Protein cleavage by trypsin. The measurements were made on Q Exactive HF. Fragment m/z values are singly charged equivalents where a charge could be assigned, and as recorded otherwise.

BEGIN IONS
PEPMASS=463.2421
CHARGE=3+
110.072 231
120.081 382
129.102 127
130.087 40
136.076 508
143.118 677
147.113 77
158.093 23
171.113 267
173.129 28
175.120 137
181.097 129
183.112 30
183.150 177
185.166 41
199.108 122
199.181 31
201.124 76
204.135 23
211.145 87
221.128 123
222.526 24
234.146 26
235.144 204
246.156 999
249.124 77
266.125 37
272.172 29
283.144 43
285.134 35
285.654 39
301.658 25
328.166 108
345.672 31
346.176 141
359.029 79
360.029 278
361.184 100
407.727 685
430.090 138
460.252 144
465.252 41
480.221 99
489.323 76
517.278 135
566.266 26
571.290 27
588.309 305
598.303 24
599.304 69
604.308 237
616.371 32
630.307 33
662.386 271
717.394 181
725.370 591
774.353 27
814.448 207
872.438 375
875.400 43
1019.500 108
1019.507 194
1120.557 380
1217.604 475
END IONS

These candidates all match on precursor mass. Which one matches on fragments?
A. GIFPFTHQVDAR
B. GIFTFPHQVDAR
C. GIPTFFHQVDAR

C.

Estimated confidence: 99%
Fragment matches: [(175.120, "y1 +R"), (246.156, "y2 +A"), (361.184, "y3 +D"), (181.097, "y3^2"), (460.252, "y4 +V"), (588.309, "y5 +Q"), (725.370, "y6 +H"), (872.438, "y7 +F"), (1019.507, "y8 +F"), (1120.557, "y9 +T"), (1217.604, "y10 +P"), (171.113, "b2 +GI"), (158.093, "y1-17"), (571.290, "y5-17"), (285.654, "y5-18^2"), (598.303, "b11-18^2"), (143.118, "a2"), (183.150, "internal IP-28"), (199.108, "internal PT"), (211.145, "internal IP"), (221.128, "internal TF-28"), (249.124, "internal TF"), (266.125, "internal HQ"), (285.134, "internal FH"), (328.166, "internal PTF-18"), (346.176, "internal PTF"), (480.221, "internal HQVD"), (630.307, "internal PTFFH"), (110.072, "immonium H"), (120.081, "immonium F")]